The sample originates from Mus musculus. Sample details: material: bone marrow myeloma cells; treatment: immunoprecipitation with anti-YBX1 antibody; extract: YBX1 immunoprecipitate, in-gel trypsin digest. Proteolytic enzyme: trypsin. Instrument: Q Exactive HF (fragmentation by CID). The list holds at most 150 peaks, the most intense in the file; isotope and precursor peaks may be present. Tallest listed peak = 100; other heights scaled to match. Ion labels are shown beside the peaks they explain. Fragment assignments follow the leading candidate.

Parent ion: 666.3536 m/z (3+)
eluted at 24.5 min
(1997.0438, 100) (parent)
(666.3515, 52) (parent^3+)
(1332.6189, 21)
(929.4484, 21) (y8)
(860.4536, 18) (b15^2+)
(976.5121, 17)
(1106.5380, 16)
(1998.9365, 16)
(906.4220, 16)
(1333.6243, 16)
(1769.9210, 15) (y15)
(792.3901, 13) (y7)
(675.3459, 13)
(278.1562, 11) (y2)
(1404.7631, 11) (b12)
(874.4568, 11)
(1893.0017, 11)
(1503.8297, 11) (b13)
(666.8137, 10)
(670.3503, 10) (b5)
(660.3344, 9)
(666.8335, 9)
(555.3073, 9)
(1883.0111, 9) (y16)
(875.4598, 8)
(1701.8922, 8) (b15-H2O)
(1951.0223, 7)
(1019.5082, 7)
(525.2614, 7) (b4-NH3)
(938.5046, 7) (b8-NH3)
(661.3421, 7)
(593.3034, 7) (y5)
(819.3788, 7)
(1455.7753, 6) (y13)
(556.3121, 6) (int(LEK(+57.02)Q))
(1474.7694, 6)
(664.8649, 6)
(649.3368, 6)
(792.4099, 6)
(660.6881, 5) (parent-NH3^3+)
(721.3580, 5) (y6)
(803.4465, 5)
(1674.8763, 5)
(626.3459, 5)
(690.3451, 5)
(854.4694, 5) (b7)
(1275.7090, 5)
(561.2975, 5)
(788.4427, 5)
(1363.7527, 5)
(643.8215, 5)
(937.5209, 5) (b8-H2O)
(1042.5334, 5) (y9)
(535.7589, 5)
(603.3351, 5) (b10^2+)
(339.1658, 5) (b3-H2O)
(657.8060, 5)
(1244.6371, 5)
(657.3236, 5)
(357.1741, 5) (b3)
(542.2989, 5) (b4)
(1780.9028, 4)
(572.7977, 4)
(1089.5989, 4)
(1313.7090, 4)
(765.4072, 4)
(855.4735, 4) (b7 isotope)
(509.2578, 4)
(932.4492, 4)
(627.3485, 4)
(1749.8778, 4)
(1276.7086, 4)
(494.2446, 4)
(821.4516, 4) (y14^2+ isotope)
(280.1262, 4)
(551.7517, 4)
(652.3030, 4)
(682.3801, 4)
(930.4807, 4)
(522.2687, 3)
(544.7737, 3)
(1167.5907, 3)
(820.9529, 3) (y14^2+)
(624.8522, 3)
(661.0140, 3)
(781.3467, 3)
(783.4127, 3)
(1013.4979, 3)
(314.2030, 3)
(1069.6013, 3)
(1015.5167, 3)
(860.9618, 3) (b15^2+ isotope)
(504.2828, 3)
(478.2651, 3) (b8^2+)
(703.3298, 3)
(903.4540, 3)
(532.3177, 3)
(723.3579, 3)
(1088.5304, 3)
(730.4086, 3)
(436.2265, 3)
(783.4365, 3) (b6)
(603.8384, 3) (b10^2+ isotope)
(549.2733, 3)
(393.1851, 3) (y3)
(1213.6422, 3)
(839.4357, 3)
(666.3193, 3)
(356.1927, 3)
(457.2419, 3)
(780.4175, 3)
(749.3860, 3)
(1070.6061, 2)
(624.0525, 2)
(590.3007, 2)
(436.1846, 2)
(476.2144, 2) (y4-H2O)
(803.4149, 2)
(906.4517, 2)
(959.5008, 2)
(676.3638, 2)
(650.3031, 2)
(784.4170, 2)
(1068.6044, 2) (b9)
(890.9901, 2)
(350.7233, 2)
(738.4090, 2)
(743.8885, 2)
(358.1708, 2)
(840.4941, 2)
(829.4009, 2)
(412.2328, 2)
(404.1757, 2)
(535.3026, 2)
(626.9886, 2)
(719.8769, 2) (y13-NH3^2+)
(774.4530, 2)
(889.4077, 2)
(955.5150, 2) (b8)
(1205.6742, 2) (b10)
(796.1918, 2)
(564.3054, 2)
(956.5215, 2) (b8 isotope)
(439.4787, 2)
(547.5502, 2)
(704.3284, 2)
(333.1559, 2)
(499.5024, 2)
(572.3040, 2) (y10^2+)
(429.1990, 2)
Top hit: NLEK(+57.02)QIATLHAQVTDMK, 80%; (+57.02)-NLEKQIATLHAQVTDMK, 5%
Same sequence; the site is what is uncertain.
Precursor neutral mass: 1996.039 Da